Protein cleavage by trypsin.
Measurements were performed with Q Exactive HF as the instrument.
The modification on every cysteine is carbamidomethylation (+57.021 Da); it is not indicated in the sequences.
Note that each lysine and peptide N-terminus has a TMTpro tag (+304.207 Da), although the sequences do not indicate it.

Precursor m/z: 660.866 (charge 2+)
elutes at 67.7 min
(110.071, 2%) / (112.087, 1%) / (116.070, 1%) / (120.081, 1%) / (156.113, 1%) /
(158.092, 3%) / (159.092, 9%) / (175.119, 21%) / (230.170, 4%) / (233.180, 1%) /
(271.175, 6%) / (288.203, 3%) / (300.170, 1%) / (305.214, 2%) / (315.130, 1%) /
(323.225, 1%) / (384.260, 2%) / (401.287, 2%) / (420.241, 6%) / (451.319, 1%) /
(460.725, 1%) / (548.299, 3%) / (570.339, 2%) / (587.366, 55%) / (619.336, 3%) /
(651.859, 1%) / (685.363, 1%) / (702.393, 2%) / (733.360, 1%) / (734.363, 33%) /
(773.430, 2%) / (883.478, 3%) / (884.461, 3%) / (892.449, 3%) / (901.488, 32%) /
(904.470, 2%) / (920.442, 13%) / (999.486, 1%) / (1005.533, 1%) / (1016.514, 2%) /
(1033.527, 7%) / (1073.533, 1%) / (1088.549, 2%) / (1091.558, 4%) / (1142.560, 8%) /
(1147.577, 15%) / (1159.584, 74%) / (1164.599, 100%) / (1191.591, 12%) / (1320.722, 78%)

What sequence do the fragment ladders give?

Taking the precursor at m/z 660.866 with its charge of 2+, we get a neutral mass of 1319.717 Da.

y ions, from the C-terminus, starting at water plus a proton (19.018):
y1 175.119: +156.101 = R
y2 288.203: +113.084 = L/I
y3 401.287: +113.084 = L/I
y4 587.366: +186.079 = W
y5 702.393: +115.027 = D
y6 773.430: +71.037 = A
y7 901.488: +128.058 = Q
Last y ion to whole peptide (MH+): 419.24 = D with the terminal +304.21

We read the b series from the N-terminus, starting from a proton (1.007):
b1 420.241: +419.234 = D with the terminal +304.21
b2 548.299: +128.058 = Q
b3 619.336: +71.037 = A
b4 734.363: +115.027 = D
b5 920.442: +186.079 = W
b6 1033.527: +113.085 = L/I
From the last b ion to the whole peptide (MH+ - H2O): 269.19 = a gap that fits L/I + R (order open)

It matches DQADWLLR, which is 1319.716 Da by calculation. Note that the steps do not separate L from I.

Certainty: secure, 99%
Peak assignments: 112.09 -> imm R-NH3, 158.09 -> y1-NH3, 159.09 -> imm W, 175.12 -> y1, 271.18 -> y2-NH3, 288.20 -> y2, 305.21 -> intact tag, 315.13 -> internal-QAD, 384.26 -> y3-NH3, 401.29 -> y3, 420.24 -> b1, 548.30 -> b2, 570.34 -> y4-NH3, 587.37 -> y4, 619.34 -> b3, 651.86 -> prec-H2O 2+, 685.36 -> y5-NH3, 702.39 -> y5, 734.36 -> b4, 773.43 -> y6, 883.48 -> y7-H2O, 884.46 -> y7-NH3, 892.45 -> a5, 901.49 -> y7, 920.44 -> b5, 1005.53 -> a6, 1033.53 -> b6, 1320.72 -> prec